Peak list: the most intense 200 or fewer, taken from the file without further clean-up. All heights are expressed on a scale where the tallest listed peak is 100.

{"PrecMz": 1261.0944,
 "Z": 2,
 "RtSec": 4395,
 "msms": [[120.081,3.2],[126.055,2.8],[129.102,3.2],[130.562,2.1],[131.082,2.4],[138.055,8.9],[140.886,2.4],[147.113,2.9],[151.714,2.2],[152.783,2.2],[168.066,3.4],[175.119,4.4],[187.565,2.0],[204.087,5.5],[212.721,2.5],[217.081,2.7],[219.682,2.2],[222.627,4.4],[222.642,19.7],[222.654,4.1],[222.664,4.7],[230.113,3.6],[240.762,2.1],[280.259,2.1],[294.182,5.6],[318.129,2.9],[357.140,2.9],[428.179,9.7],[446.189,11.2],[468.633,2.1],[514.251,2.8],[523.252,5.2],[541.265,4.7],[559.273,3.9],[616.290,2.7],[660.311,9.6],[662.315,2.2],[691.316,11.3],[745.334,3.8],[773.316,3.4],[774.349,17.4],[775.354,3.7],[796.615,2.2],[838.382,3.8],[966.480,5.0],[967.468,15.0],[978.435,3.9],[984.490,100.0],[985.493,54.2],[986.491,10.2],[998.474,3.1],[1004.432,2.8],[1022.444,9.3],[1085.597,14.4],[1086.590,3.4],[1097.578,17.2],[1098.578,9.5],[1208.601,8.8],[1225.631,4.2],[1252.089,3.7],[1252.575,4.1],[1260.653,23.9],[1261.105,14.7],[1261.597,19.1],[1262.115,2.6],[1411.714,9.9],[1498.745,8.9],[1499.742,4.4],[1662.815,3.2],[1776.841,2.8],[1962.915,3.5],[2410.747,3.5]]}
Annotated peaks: 147.113 -> y1 +K; 294.182 -> y2 +F; 523.252 -> y4 +ND; 660.311 -> y5 +H; 774.349 -> y6 +N; 984.490 -> y8 +PI; 1097.578 -> y9 +I; 1225.631 -> y10 +Q; 1411.714 -> y11 +W; 1498.745 -> y12 +S; 217.081 -> b2 +SE; 318.129 -> b3 +T; 446.189 -> b5 +GA; 559.273 -> b6 +L; 616.290 -> b7 +G; 745.334 -> b8 +E; 1022.444 -> b10 +NY; 129.102 -> y1-H2O; 966.480 -> y8-H2O; 967.468 -> y8-NH3; 1208.601 -> y10-NH3; 357.140 -> b4-H2O; 428.179 -> b5-H2O; 541.265 -> b6-H2O; 1004.432 -> b10-H2O; 1252.089 -> prec-NH3²⁺; 230.113 -> TGA internal; 691.316 -> PINHND internal; 120.081 -> immonium F; 775.354 -> y6 M+1; 985.493 -> y8 M+1; 986.491 -> y8 M+2; 1098.578 -> y9 M+1; 1499.742 -> y12 M+1
Peptide: SETGALGENYSWQIPINHNDFK isolated at M+1
Probability correct: 90%
PTMs: none | Molecular formula: C112H162N30O37 | Calculated mass: 2519.1717 Da | Bond coverage: 16 of 21 | Species: Homo sapiens | Measured neutral mass: 2520.174 Da (M+1 peak) | Stretches of unproven order: S1-E2, G4-A5, N9-Y10, P15-I16, N19-D20

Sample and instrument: Material from Homo sapiens was analysed. The sample: material: kidney tissue; method: LC-MS/MS, Q Exactive HF. Fragmentation | HCD.